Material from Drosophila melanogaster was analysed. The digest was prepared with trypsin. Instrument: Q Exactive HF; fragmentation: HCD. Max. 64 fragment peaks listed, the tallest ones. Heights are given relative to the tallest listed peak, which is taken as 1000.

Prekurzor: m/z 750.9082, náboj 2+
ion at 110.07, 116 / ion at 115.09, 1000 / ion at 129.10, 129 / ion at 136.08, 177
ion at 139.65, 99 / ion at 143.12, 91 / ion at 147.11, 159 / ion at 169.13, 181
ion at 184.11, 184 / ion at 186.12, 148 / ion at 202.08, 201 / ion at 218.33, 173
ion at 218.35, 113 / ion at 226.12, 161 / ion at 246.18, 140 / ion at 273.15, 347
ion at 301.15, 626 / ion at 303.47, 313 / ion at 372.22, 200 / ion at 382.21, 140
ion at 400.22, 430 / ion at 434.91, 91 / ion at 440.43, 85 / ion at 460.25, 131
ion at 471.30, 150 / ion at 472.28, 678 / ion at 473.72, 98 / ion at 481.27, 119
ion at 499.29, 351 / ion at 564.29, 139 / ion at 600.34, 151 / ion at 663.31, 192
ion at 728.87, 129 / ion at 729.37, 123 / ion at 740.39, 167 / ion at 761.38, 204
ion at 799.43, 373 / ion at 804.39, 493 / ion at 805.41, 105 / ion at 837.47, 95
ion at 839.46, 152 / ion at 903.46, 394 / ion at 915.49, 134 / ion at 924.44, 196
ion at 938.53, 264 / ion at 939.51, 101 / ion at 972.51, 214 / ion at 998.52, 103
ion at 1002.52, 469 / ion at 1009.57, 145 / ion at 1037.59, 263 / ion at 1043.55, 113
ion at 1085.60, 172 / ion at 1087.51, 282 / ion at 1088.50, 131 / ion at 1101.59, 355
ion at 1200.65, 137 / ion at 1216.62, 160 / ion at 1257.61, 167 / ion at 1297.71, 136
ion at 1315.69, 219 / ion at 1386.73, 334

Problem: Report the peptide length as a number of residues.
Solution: The peptide is 16 residues long.

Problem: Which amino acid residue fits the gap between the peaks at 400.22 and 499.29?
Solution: A residue mass of 99.07, that of valine (V), matches the observed gap of 99.07.

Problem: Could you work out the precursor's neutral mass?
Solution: In daltons, 1499.802, from (m/z − 1.00728) × 2.

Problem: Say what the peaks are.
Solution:
| m/z | ion |
|---|---|
| 147.11 | y1 +K |
| 246.18 | y2 +V |
| 472.28 | y4 +PE |
| 600.34 | y6 +GA |
| 804.39 | y8 +GM(+15.99) |
| 903.46 | y9 +V |
| 1002.52 | y10 +V |
| 1101.59 | y11 +V |
| 202.08 | b3 +SGG |
| 301.15 | b4 +V |
| 400.22 | b5 +V |
| 499.29 | b6 +V |
| 129.10 | y1-H2O |
| 729.37 | y7-H2O |
| 740.39 | y8-CH4SO |
| 839.46 | y9-CH4SO |
| 938.53 | y10-CH4SO |
| 1037.59 | y11-CH4SO |
| 382.21 | b5-H2O |
| 481.27 | b6-H2O |
| 273.15 | a4 |
| 372.22 | a5 |
| 226.12 | internal-GAP |

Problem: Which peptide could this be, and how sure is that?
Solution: {"SGGVVVVVGM(+15.99)GAPEVK": "99%"}

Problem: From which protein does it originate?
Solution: Sorbitol dehydrogenase (Sord2, O96299), residues 263 to 278.